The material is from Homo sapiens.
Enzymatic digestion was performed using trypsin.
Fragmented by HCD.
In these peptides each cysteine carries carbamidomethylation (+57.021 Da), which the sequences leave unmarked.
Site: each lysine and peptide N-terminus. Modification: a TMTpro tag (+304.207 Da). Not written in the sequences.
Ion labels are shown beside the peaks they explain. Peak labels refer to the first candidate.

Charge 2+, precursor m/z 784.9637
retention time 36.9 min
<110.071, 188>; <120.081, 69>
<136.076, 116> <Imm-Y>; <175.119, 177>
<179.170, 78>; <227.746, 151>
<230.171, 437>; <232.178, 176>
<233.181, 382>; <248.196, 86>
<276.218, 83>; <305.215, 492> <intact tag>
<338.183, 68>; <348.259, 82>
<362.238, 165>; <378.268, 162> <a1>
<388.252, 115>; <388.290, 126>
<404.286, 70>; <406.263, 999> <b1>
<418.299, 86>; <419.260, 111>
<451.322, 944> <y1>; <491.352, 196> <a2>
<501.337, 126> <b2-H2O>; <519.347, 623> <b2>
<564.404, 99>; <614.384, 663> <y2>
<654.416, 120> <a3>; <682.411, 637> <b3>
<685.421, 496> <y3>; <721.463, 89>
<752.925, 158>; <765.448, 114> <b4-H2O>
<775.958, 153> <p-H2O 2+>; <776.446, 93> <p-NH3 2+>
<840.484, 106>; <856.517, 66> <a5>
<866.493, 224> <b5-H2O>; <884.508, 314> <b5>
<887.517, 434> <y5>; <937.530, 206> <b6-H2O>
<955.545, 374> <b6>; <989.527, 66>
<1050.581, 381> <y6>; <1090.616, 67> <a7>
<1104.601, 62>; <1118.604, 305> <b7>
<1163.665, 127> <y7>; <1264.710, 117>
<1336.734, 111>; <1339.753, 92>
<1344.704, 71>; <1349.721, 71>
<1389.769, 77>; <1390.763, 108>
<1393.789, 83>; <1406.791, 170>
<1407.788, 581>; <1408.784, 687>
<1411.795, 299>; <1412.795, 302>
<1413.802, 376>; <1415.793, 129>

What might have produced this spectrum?
* TIYTTAYK: 99%